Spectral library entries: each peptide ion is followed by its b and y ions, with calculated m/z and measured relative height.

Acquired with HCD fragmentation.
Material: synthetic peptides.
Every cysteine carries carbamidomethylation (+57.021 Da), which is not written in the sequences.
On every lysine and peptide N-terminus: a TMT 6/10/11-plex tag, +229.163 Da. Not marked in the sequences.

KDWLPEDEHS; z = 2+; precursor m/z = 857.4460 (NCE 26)
243.109 ... 360 [y2+], 372.151 ... 170 [y3+], 487.178 ... 100 [y4+], 549.839 ... 30 [b5++], 587.428 ... 90 [b1+],
614.361 ... 80 [b6++], 616.221 ... 20 [y5+], 671.874 ... 820 [b7++], 702.455 ... 440 [b2+], 713.274 ... 550 [y6+],
736.395 ... 680 [b8++], 804.925 ... 1000 [b9++], 826.358 ... 50 [y7+], 888.534 ... 180 [b3+], 1001.618 ... 490 [b4+],
1012.437 ... 130 [y8+], 1127.464 ... 20 [y9+], 1227.714 ... 60 [b6+], 1342.741 ... 170 [b7+], 1471.783 ... 130 [b8+]

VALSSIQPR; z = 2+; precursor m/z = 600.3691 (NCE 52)
175.119 ... 600 [y1+], 272.172 ... 470 [y2+], 329.239 ... 860 [b1+], 400.276 ... 1000 [b2+], 436.253 ... 30 [y8++],
513.360 ... 500 [b3+], 600.392 ... 510 [b4+], 687.424 ... 280 [b5+], 800.462 ... 30 [y7+], 871.500 ... 50 [y8+]

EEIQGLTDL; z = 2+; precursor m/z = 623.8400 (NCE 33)
132.102 ... 90 [y1+], 247.129 ... 260 [y2+], 348.177 ... 130 [y3+], 359.213 ... 40 [b1+], 488.255 ... 210 [b2+],
601.339 ... 350 [b3+], 729.398 ... 460 [b4+], 786.419 ... 1000 [b5+], 899.504 ... 450 [b6+], 1000.551 ... 120 [b7+],
1115.578 ... 110 [b8+]

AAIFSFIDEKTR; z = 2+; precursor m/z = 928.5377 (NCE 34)
175.119 ... 375 [y1+], 301.207 ... 587 [b1+], 372.244 ... 812 [b2+], 485.328 ... 800 [b3+], 632.397 ... 325 [b4+],
633.424 ... 288 [y3+], 719.429 ... 238 [b5+], 762.467 ... 1000 [y4+], 778.438 ... 75 [y11++], 841.482 ... 112 [b11++],
866.497 ... 125 [b6+], 877.494 ... 162 [y5+], 979.581 ... 75 [b7+], 990.578 ... 112 [y6+], 1094.608 ... 575 [b8+],
1137.646 ... 88 [y7+], 1223.651 ... 75 [b9+], 1224.679 ... 325 [y8+], 1371.747 ... 375 [y9+], 1484.831 ... 100 [y10+],
1555.868 ... 137 [y11+]

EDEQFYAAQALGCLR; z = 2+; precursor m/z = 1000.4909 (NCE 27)
175.119 ... 330 [y1+], 288.203 ... 70 [y2+], 359.213 ... 360 [b1+], 448.234 ... 50 [y3+], 474.240 ... 1000 [b2+],
505.255 ... 210 [y4+], 603.282 ... 390 [b3+], 618.339 ... 110 [y5+], 689.376 ... 150 [y6+], 731.341 ... 260 [b4+],
817.435 ... 110 [y7+], 878.409 ... 240 [b5+], 888.472 ... 150 [y8+], 959.509 ... 190 [y9+], 1041.473 ... 160 [b6+],
1112.510 ... 130 [b7+], 1122.572 ... 140 [y10+], 1183.547 ... 80 [b8+], 1269.641 ... 70 [y11+], 1311.605 ... 60 [b9+],
1382.643 ... 40 [b10+], 1397.699 ... 60 [y12+], 1495.727 ... 30 [b11+], 1526.742 ... 60 [y13+], 1641.769 ... 10 [y14+]

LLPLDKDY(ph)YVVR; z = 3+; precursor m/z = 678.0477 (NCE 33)
175.119 ... 690 [y1+], 274.187 ... 170 [y2+], 343.254 ... 410 [b1+], 373.256 ... 20 [y3+], 456.338 ... 560 [b2+],
536.319 ... 20 [y4+], 569.884 ... 100 [b6++], 626.320 ... 1000 [y7++], 627.397 ... 660 [b7++], 666.475 ... 40 [b4+],
683.834 ... 70 [y8++], 748.912 ... 130 [b8++], 779.349 ... 190 [y5+], 781.502 ... 270 [b5+], 788.902 ... 360 [y10++],
830.444 ... 140 [b9++], 845.444 ... 130 [y11++], 879.978 ... 220 [b10++], 894.376 ... 30 [y6+], 929.512 ... 250 [b11++]